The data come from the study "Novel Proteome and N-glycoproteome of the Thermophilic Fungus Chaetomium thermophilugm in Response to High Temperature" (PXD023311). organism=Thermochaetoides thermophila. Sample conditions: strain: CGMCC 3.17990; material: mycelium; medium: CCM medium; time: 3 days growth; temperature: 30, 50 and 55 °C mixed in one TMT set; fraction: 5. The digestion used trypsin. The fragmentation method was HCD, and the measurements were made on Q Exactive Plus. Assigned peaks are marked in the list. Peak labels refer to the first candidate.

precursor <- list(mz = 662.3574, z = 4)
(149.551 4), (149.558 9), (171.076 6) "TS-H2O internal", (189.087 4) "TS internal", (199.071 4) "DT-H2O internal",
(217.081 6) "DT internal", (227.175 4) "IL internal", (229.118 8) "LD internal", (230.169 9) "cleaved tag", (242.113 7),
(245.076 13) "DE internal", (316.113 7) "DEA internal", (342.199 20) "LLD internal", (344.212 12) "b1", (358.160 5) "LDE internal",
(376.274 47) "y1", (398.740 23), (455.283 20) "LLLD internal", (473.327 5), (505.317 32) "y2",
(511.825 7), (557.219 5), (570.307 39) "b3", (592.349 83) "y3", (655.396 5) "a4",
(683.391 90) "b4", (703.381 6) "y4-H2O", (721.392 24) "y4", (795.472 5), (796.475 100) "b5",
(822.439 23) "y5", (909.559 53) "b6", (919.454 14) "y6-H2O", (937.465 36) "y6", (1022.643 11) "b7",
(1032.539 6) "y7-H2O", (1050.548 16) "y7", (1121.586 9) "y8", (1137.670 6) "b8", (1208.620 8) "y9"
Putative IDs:
* [TMT6plex]-NPEILLLDEATSALDTESEK[TMT6plex], probability 99%
Modified residues: a TMT 6/10/11-plex tag on the N-terminus and a TMT 6/10/11-plex tag on K20
Calculated monoisotopic mass: 2645.4053 Da
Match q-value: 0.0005
Protein match: Uncharacterized protein (CTHT_0072760, G0SG01)
Position in protein: 1183-1202
Organism: Chaetomium thermophilum
Precursor neutral mass: 2645.400 Da
Stretches of unproven order: P2-E3, E9-T11